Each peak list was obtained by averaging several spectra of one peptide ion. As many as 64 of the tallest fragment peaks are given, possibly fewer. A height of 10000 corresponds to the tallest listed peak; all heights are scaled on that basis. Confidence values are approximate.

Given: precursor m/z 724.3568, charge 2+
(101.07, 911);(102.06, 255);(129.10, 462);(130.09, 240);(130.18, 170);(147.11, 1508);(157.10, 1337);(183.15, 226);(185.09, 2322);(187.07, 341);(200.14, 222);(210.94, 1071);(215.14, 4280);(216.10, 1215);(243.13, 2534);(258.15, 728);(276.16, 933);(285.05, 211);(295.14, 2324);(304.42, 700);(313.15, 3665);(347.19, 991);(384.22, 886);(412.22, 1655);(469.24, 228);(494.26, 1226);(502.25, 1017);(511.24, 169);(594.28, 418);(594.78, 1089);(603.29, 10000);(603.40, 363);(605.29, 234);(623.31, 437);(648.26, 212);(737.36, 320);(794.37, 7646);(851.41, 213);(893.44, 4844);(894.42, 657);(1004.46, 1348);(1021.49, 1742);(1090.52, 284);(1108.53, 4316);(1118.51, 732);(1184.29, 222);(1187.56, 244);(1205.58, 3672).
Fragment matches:
- 101.07: imm Q
- 102.06: imm E
- 129.10: y1-18
- 130.09: y1-17
- 147.11: y1
- 157.10: int(VG)
- 185.09: int(PS)
- 215.14: a2
- 216.10: int(SQ)
- 243.13: b2
- 258.15: y2-18
- 276.16: y2
- 295.14: int(PSQ-18)
- 313.15: int(PSQ)
- 347.19: y3
- 412.22: int(PSQV)
- 469.24: int(PSQVG)
- 494.26: y4
- 502.25: y9-18^2
- 594.28: y11-18^2
- 594.78: y11-17^2
- 603.29: y11^2
- 605.29: y5-18
- 623.31: y5
- 737.36: y6
- 794.37: y7
- 893.44: y8
- 1004.46: y9-17
- 1021.49: y9
- 1090.52: y10-18
- 1108.53: y10
- 1187.56: y11-18
- 1205.58: y11
Candidate: LEPSQVGNEFAEK - 99%
Modifications: none | Chemical formula: C63H98N16O23 | Monoisotopic mass: 1446.6991 Da | Matched intensity: 91% | Bonds covered: 11 of 12

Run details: Taxon: Escherichia coli. Fragmentation | HCD.